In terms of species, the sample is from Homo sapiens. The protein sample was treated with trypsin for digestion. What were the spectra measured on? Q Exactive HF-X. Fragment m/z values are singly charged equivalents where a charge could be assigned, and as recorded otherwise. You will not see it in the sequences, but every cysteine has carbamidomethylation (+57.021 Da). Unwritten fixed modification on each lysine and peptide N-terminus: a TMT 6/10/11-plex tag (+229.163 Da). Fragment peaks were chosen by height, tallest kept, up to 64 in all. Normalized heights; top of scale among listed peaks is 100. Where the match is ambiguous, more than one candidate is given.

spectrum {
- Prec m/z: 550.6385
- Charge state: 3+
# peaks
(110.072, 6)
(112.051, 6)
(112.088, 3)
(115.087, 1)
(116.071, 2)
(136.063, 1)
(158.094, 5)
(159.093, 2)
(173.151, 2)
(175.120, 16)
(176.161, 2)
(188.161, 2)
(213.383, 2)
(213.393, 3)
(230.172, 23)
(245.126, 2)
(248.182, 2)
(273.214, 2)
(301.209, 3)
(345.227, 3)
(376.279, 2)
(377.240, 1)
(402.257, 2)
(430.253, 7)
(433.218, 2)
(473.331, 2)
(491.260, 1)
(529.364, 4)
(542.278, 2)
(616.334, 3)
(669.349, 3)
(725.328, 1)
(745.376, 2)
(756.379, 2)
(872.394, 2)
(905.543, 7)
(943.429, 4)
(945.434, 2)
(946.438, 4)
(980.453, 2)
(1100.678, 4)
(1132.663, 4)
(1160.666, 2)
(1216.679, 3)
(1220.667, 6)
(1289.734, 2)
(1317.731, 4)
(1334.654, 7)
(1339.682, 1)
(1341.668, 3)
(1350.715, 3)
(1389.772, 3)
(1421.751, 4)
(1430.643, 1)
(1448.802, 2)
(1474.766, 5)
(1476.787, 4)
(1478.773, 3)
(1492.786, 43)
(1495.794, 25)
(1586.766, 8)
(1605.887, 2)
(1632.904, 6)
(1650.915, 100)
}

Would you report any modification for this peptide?
The answer is no.

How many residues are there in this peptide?
Residue count: 11.

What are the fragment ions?
y1	175.120
y5	491.260
y7	905.543
y9	1220.667
b1	301.209
b2	430.253
b3	616.334
b4	745.376
b7	1216.679
b8	1317.731
y1-NH3	158.094
y2-NH3	245.126
a1	273.214
a2	402.257
a8	1289.734
imm(R-NH3)	112.088
imm(W)	159.093
whole tag	230.172

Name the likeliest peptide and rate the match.
* AEWEGKGTASR (99%)

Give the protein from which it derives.
WD repeat-containing protein 26 (WDR26, Q9H7D7), residues 269 to 279.

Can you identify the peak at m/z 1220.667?
What appears at m/z 1220.667 is y9, namely the last 9 residues (WEGKGTASR), charge 1+.

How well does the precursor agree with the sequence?
Taking 550.6386 as the calculated m/z, the error equals -0.1 ppm.

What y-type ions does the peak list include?
y1, y5, y7 and y9.